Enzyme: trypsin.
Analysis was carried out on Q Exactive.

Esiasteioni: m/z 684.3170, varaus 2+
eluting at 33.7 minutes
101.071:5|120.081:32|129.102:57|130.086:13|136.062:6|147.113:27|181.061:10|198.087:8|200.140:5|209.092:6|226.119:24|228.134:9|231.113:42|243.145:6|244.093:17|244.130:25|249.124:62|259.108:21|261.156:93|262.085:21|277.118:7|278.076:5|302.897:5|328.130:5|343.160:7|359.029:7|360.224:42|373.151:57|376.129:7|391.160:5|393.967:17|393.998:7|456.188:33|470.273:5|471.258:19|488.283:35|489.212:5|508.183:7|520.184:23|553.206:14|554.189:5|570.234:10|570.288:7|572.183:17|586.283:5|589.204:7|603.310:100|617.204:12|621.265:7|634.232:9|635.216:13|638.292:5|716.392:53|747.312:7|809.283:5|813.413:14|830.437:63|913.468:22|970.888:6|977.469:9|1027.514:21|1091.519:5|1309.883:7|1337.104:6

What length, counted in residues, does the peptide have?
A total of 11 residues.

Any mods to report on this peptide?
Yes. To be listed: oxidation on M4.

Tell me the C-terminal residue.
K = lysine.

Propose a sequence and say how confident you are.
EFNM[Oxidation]NIDQVNK
Reliability: confident, 99%
Alternative assignments: none found

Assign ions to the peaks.
  101.071 immonium Q
  120.081 immonium F
  129.102 y(1)-H2O
  130.086 y(1)-NH3
  147.113 y(1)
  200.140 internal NI-CO
  228.134 internal NI
  243.145 y(2)-H2O
  244.093 internal DQ
  244.130 y(2)-NH3
  249.124 a(2)
  259.108 b(2)-H2O
  261.156 y(2)
  262.085 internal NM[Oxidation]
  277.118 b(2)
  343.160 internal NID
  360.224 y(3)
  373.151 b(3)-H2O
  376.129 internal NM[Oxidation]N
  391.160 b(3)
  470.273 y(4)-H2O
  471.258 y(4)-NH3
  488.283 y(4)
  489.212 internal NM[Oxidation]NI
  520.184 b(4)-H2O
  586.283 y(5)-NH3
  603.310 y(5)
  634.232 b(5)-H2O
  635.216 b(5)-NH3
  716.392 y(6)
  747.312 b(6)-H2O
  813.413 y(7)-NH3
  830.437 y(7)
  913.468 y(8)-CH4SO
  977.469 y(8)
  1027.514 y(9)-CH4SO
  1091.519 y(9)

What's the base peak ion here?
The ion y(5) gives the peak at m/z 603.310; it corresponds to the last 5 residues (DQVNK), charge 1+.

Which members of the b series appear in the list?
b2 and b3.

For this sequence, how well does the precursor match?
The deviation from the calculated m/z of 684.3166 is +0.5 ppm.

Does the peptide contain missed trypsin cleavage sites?
There are none.